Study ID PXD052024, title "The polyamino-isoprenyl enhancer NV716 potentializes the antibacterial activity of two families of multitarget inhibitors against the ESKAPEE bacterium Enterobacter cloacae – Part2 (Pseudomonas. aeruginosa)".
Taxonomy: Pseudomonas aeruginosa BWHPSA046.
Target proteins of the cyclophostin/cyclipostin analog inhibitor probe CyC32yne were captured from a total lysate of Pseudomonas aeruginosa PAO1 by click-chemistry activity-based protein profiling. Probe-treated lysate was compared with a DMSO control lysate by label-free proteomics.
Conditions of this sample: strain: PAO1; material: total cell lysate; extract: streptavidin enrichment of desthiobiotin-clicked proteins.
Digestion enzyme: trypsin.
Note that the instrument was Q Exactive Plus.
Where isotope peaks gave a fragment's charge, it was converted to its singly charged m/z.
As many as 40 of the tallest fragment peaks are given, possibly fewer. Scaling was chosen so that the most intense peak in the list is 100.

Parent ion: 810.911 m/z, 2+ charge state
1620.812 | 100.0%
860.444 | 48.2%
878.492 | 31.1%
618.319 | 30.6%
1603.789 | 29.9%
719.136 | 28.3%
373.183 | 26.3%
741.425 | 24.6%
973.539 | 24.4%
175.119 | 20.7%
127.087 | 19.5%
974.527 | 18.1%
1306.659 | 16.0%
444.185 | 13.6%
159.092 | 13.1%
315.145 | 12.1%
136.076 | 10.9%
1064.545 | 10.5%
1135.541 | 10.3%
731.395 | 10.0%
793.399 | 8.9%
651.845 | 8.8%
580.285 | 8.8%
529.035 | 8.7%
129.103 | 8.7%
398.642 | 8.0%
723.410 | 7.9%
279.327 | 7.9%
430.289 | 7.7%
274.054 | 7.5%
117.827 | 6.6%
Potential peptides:
#1 WQELADHPLVGEAR | good, 90%
Theoretical neutral mass: 1619.8056 Da
Explained intensity: 42%
Bond coverage: 6 of 13
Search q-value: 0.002
From protein: Putrescine--pyruvate aminotransferase (spuC, Q9I6J2)
Residues: 363-376
Organism: Pseudomonas aeruginosa
Neutral mass: 1619.807 Da
Residues the ladder does not order: W1-Q2, A5-D6, P8-A13
Fragment assignments: 175.12 = y1; 741.43 = y7; 878.49 = y8; 1064.55 = y10; 1306.66 = y12; 315.15 = b2; 444.19 = b3; 723.41 = y7-H2O; 1620.81 = precursor; 159.09 = W immonium